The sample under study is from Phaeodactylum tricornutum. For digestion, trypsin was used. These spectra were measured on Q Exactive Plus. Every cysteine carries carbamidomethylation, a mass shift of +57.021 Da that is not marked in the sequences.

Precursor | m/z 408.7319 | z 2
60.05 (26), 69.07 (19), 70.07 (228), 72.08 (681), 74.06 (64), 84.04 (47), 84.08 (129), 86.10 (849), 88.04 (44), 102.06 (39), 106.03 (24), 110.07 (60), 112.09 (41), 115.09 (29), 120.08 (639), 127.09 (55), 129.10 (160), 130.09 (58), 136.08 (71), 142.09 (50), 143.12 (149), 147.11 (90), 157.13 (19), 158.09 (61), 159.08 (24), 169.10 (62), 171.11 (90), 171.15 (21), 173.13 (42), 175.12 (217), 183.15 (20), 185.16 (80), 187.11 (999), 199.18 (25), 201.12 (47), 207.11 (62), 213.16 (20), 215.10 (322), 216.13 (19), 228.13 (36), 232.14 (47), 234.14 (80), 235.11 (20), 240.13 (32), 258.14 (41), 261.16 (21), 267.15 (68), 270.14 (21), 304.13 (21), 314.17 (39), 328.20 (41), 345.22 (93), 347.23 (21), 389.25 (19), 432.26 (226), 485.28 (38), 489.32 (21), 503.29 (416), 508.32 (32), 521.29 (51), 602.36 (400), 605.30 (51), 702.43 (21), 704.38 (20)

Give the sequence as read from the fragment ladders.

Precursor: m/z 408.7319; charge: 2+; neutral mass: 815.449 Da.

y ions, from the C-terminus, starting at water plus a proton (19.018):
y1 175.12: +156.10 = R
y2 232.14: +57.02 = G
y3 345.22: +113.08 = L/I
y4 432.26: +87.04 = S
y5 503.29: +71.03 = A
y6 602.36: +99.07 = V
End of the y ladder to MH+: 214.10 = a gap that fits D + V (order open)

The b series is read from the N-terminus and starts from a proton (1.007):
b2 215.10: +214.09 = a gap that fits D + V (order open)
b3 314.17: +99.07 = V

Together the steps give [gap 214.09]VASLGR, with each open stretch written as its mass. L = Leu or Ile.

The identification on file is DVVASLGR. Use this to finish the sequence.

214.09 = DV (calculated 214.095)
The whole peptide comes to 815.450 Da, against 815.449 measured.

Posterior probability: 99%
Peak labels: 60.05 [S immonium] | 72.08 [V immonium] | 86.10 [L/I immonium] | 88.04 [a1] | 112.09 [R-NH3 immonium] | 143.12 [int(VA-CO)] | 158.09 [y1-NH3] | 159.08 [int(AS)] | 171.11 [int(VA)] | 173.13 [int(SL-CO)] | 175.12 [y1] | 187.11 [a2] | 201.12 [int(SL)] | 215.10 [b2] | 232.14 [y2] | 240.13 [int(VAS-H2O)] | 258.14 [int(VAS)] | 314.17 [b3] | 328.20 [y3-NH3] | 345.22 [y3] | 432.26 [y4] | 485.28 [y5-H2O] | 503.29 [y5] | 602.36 [y6]